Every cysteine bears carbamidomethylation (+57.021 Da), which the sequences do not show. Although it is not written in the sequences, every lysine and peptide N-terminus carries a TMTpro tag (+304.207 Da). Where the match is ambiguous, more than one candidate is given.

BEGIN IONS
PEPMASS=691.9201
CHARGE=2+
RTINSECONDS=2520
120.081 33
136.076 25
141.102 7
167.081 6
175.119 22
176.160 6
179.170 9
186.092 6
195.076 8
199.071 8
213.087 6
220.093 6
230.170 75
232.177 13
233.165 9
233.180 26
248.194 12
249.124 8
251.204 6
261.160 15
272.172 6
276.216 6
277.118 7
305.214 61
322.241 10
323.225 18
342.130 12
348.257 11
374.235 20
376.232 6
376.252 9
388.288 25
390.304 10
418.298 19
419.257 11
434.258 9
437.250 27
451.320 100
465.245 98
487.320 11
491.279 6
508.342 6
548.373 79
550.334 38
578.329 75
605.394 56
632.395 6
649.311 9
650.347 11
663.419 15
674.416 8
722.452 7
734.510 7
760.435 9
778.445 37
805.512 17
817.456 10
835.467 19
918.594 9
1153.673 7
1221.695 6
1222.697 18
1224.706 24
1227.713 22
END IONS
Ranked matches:
- CLLSGPK - very likely, 90%
Formula: C49[13C]14H109N11[15N]4O16S | Calculated mass: 1381.8249 Da | Matched intensity: 51% | Cleavages seen: 5 of 6 | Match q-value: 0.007 | Protein: GPI-anchor transamidase component PIGS (Pigs, Q5XI31) | Location: 408-414 | Neutral mass: 1381.826 Da | Order not shown by the fragments: L3-S4
Assignments: [(305.214, "intact tag"), (437.250, "a_1"), (451.320, "y_1"), (465.245, "b_1"), (548.373, "y_2"), (550.334, "a_2"), (578.329, "b_2"), (605.394, "y_3"), (663.419, "a_3"), (674.416, "y_4-H2O"), (760.435, "b_4-H2O"), (778.445, "b_4"), (805.512, "y_5"), (817.456, "b_5-H2O"), (835.467, "b_5"), (918.594, "y_6")]

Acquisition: Organism: Rattus norvegicus. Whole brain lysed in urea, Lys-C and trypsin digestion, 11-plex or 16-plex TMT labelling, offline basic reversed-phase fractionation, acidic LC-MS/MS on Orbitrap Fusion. Sample conditions: material: whole brain. Digest: trypsin. Fragment spectra were generated by HCD and measured on Orbitrap Fusion.